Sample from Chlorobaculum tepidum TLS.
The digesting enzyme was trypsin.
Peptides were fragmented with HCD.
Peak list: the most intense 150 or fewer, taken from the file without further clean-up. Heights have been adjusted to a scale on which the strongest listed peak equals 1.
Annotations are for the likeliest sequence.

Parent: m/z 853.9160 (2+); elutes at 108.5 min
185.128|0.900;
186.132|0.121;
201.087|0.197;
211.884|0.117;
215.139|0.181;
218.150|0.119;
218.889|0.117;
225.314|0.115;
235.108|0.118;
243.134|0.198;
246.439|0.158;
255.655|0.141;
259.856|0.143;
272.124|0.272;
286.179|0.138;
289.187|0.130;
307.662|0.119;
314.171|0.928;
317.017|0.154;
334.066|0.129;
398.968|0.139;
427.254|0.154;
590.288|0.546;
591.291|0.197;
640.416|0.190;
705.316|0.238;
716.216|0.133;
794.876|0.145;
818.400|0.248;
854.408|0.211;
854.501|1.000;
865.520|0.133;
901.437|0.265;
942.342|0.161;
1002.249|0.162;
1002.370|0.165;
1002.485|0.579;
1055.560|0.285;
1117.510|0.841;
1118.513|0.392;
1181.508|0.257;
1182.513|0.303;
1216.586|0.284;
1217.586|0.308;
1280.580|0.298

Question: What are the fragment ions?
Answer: 590.288 y5 | 705.316 y6 | 818.400 y7 | 1181.508 y10 | 1280.580 y11 | 185.128 b2 | 314.171 b3 | 427.254 b4 | 901.437 y8-CH4SO | 1002.485 y9-CH4SO | 1117.510 y10-CH4SO | 1216.586 y11-CH4SO | 286.179 a3 | 186.132 b2+i | 591.291 y5+i | 1118.513 y10-CH4SO+i | 1182.513 y10+i | 1217.586 y11-CH4SO+i

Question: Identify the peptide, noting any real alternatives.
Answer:
- AIELVDTM(+15.99)IDNATER - 0.99

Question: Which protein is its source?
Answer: Membrane protein, putative (CT0740, Q8KEE9), residues 328 to 342.